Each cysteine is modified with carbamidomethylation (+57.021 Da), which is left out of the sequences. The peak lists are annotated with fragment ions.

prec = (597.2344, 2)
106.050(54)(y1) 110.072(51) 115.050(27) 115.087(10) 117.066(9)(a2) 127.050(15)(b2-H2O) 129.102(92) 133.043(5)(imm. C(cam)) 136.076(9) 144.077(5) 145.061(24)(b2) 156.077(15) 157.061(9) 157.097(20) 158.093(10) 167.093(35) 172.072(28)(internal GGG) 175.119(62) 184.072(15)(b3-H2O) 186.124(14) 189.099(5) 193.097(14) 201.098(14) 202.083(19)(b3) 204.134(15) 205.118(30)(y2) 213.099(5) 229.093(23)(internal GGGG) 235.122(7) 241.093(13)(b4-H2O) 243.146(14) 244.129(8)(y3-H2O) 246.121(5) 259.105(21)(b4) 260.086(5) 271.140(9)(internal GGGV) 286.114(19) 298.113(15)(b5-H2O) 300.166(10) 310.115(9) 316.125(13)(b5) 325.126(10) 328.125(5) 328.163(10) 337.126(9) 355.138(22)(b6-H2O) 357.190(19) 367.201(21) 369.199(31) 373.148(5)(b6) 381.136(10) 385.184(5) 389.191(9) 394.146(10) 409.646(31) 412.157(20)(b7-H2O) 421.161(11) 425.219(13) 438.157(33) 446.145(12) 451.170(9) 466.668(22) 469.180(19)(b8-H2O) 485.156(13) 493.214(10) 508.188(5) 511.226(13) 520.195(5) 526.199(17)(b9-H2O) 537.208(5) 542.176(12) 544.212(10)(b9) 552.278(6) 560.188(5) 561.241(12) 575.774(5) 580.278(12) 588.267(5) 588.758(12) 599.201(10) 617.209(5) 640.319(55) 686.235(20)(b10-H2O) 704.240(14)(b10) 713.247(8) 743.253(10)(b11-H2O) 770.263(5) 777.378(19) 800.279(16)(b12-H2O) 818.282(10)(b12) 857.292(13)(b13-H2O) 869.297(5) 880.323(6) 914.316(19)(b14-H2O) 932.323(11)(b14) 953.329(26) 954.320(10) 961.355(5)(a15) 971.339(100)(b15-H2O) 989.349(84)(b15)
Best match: SGGGGGGGGCGGGGGVS - almost certain, 99%
Theoretical neutral mass: 1192.4527 Da
Share of listed intensity explained: 41%
Bonds covered: 11 of 16
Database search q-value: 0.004
Protein: Keratin, type I cytoskeletal 10 (KRT10, P13645)
Position in protein: 16-32
Species: Homo sapiens
Measured neutral mass: 1192.454 Da
Termini: one end was not made by the enzyme

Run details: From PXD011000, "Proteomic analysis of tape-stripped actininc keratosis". Organism: Homo sapiens. Tape-stripped stratum corneum; RapiGest extraction with sonication and heating, TCEP reduction, iodoacetamide alkylation, trypsin digestion, Oasis HLB desalting; label-free LC-MS/MS on Q Exactive. Sample conditions: material: skin stratum corneum (tape strip); clinical group: actinic keratosis lesion. Cleaved with trypsin. Run on Q Exactive, fragmented with HCD.